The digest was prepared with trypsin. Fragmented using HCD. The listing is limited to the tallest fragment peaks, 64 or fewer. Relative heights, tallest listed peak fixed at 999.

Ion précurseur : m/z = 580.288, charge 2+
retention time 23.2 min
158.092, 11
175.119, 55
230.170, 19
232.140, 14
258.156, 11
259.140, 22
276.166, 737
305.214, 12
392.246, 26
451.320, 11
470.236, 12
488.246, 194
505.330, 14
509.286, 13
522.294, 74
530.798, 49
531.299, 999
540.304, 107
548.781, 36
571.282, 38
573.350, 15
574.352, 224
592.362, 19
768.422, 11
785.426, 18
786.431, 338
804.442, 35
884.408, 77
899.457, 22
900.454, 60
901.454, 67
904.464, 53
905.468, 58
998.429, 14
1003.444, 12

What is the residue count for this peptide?
A total of 7 residues.

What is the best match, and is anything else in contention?
(tmtpro)-SLS(ph)PDTR
Chance of being right: 99%

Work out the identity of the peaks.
{"y1+": 175.119, "y2+": 276.166, "y4+": 488.246, "b1+": 392.246, "b2+": 505.330, "b5+": 884.408, "y1-NH3+": 158.092, "y2-H2O+": 258.156, "y2-NH3+": 259.140, "y4-H2O+": 470.236, "b3-H3PO4+": 574.352, "b5-H3PO4+": 786.431, "precursor-H3PO4++": 531.299, "precursor-H2O++": 571.282, "tag ion": 305.214}